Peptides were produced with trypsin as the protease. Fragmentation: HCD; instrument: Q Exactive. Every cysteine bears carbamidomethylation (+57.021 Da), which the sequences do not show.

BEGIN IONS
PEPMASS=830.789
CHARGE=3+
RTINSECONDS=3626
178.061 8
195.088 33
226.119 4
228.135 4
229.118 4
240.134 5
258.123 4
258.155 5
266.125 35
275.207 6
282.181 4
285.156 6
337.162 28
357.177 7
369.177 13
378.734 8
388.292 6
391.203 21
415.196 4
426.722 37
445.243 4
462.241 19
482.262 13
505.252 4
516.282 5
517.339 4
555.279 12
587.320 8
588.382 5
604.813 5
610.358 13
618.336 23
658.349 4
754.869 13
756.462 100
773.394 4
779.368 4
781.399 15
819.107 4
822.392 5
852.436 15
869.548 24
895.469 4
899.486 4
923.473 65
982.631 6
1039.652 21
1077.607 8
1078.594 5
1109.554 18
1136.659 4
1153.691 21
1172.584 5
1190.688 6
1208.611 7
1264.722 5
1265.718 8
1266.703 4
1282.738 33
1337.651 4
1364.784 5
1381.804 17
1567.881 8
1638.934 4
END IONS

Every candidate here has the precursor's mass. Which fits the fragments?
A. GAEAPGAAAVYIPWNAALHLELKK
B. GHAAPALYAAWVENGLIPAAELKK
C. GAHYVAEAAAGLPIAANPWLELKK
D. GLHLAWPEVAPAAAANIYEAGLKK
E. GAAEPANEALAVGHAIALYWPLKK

(B)
For the b and y ions, the match counts are 4 for A, 30 for B, 7 for C, 3 for D and 2 for E.

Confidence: confident, 99%
Explained peaks:
* 195.088 = b2
* 229.118 = int(VE)
* 240.134 = int(AAP)
* 258.123 = int(AW)
* 266.125 = b3
* 275.207 = y2
* 282.181 = int(PAL)
* 285.156 = int(NGL)
* 337.162 = b4
* 369.177 = int(PAAE)
* 378.734 = y7^2+
* 388.292 = y3
* 391.203 = b8^2+
* 415.196 = int(WVE)
* 426.722 = b9^2+
* 445.243 = int(PALY)
* 462.241 = b10^2+
* 482.262 = int(PAAEL)
* 505.252 = b6
* 516.282 = int(PALYA)
* 517.339 = y4
* 555.279 = b11^2+
* 587.320 = int(PALYAA)
* 604.813 = b12^2+
* 610.358 = int(PAAELK)
* 618.336 = b7
* 754.869 = b15^2+
* 756.462 = y7
* 781.399 = b8
* 852.436 = b9
* 869.548 = y8
* 923.473 = b10
* 982.631 = y9
* 1039.652 = y10
* 1077.607 = y20^2+
* 1109.554 = b11
* 1136.659 = y11-NH3
* 1153.691 = y11
* 1208.611 = b12
* 1264.722 = y12-H2O
* 1265.718 = y12-NH3
* 1282.738 = y12
* 1364.784 = y13-NH3
* 1381.804 = y13
* 1567.881 = y14
* 1638.934 = y15